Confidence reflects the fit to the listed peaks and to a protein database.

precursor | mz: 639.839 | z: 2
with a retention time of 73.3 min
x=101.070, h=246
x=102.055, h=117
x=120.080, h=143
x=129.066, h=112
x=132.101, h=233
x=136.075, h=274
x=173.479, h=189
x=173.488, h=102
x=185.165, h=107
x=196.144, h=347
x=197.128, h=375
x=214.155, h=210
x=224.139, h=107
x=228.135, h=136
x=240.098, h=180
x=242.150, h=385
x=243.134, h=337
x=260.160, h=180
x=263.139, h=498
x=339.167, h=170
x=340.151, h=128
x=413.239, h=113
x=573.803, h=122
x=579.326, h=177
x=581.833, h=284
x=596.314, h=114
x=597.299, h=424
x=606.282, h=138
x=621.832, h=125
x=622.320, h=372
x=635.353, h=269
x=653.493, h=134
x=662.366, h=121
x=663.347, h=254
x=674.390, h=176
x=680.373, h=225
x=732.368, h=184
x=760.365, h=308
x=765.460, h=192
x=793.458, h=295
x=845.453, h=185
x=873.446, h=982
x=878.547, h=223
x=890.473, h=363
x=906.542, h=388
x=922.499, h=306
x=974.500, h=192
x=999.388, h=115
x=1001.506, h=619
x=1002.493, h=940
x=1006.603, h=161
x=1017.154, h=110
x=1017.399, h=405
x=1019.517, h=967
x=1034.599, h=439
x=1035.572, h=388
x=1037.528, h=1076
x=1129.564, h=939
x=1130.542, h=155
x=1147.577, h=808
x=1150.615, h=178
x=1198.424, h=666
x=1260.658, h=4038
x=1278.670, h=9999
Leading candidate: QLDTRYLEQL
ID confidence: confident
Modified residues: none; Formula: C56H91N15O19; Theoretical neutral mass: 1277.6616 Da; Share of listed intensity explained: 62%; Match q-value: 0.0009; Protein's organism: Homo sapiens; Measured neutral mass: 1277.663 Da
Ion assignments:
y1 132.101
y2 260.160
y7 922.499
y8 1037.528
y9 1150.615
b2 242.150
b7 890.473
b8 1019.517
b9 1147.577
y2-NH3 243.134
b2-H2O 224.139
b3-H2O 339.167
b3-NH3 340.151
b5-H2O 596.314
b5-NH3 597.299
b6-NH3 760.365
b7-NH3 873.446
b8-H2O 1001.506
b8-NH3 1002.493
b9-H2O 1129.564
b9-NH3 1130.542
a1 101.070
a2 214.155
precursor 1278.670
Imm-E 102.055
Imm-Y 136.075
Probable co-eluting peptide: RLPPDTLLQQV [z=2] - b5 579.326, b6 680.373, b7 793.458, b8 906.542, b9 1034.599

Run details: This one is from Homo sapiens. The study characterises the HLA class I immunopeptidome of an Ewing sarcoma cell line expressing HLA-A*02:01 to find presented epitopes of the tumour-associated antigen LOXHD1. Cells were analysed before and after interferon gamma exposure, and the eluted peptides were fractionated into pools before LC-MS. Sample conditions: run type: fraction series; strain: SK-N-MC expressing HLA-A*02:01; material: cells; health: Ewing sarcoma; treatment: untreated; extract: HLA class I peptides (bb7.2 immunoprecipitation); fraction: 4. Sample preparation did not include digestion with a protease. Spectra from Orbitrap Fusion.